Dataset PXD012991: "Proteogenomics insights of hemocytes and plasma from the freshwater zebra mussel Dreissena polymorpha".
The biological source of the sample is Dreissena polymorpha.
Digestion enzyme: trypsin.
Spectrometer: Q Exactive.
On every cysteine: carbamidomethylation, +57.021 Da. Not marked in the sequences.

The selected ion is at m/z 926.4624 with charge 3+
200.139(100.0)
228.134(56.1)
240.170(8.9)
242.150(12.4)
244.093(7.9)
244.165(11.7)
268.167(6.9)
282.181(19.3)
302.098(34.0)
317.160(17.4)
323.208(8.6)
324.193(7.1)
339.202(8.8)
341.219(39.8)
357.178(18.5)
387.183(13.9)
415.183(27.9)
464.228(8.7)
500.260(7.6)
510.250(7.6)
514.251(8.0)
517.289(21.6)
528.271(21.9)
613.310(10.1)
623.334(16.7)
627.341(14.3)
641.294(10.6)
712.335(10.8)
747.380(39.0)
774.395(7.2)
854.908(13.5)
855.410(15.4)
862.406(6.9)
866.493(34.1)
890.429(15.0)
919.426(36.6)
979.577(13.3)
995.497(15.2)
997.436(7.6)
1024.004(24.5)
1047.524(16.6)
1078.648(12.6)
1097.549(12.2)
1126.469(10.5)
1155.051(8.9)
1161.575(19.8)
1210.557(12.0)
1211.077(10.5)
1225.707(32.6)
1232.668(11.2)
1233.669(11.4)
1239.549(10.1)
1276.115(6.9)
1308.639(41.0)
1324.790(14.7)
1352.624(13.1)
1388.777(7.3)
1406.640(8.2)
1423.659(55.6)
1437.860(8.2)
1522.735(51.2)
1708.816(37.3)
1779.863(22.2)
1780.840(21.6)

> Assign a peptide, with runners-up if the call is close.
NLLQDFGPIAWVDFNKGDTEGWVR
Estimated probability: 99%

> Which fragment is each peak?
ion	m/z
a2	200.139
b2	228.134
int. LQ	242.150
int. QD	244.093
int. GPI	268.167
int. PIA	282.181
b3-H2O	323.208
b3-NH3	324.193
int. GPIA	339.202
b3	341.219
int. LQD	357.178
y4-NH3	500.260
y4	517.289
y12^2	712.335
y6	747.380
y14^2	854.908
y14^2+i	855.410
y7	862.406
y15^2	890.429
y8	919.426
y17^2	995.497
y18^2	1024.004
y9	1047.524
y19^2	1097.549
y20^2	1155.051
y10	1161.575
y21-NH3^2	1210.557
y11	1308.639
y12-NH3	1406.640
y12	1423.659
y13	1522.735
y14	1708.816
y15	1779.863